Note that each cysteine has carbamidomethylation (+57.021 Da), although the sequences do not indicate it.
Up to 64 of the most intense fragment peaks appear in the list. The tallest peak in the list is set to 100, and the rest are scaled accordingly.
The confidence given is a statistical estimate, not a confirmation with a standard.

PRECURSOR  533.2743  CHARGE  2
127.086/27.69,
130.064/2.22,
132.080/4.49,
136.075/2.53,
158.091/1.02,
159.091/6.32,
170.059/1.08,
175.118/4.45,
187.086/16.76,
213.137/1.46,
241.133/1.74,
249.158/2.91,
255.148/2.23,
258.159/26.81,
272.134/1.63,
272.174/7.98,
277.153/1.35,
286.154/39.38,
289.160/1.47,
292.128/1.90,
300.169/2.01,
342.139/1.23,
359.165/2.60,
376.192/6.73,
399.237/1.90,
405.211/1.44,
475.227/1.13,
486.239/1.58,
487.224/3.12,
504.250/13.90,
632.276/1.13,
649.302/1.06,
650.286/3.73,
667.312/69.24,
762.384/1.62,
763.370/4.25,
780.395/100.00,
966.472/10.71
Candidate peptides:
  VWIYQSNR 99%
Modifications: none | Elemental formula: C49H72N14O13 | Monoisotopic mass: 1064.5403 Da | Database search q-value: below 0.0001 | From protein: ABC transporter ATPase (Fjoh_4581, A5FB43) | Residues: 14-21 | Protein's organism: Flavobacterium johnsoniae | Observed mass: 1064.534 Da | Order not fixed by the main ion series: none
What each peak is:
136.08 immonium Y
158.09 y1-17
159.09 immonium W
175.12 y1
249.16 int(IY-28)
258.16 a2
272.13 y2-17
272.17 int(WI-28)
277.15 int(IY)
286.15 b2
289.16 y2
292.13 int(YQ)
300.17 int(WI)
359.17 y3-17
376.19 y3
399.24 b3
405.21 int(IYQ)
475.23 y7-17^2
486.24 y4-18
487.22 y4-17
504.25 y4
649.30 y5-18
650.29 y5-17
667.31 y5
762.38 y6-18
763.37 y6-17
780.40 y6
966.47 y7

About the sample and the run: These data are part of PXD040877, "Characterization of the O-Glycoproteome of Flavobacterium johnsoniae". Taxon: Flavobacterium johnsoniae UW101. Experimental condition: strain: UW101; material: soluble fraction; extract: SDS-PAGE gel bands, trypsin digest. Digest: trypsin. Tandem mass spectra were obtained on Orbitrap Fusion Lumos.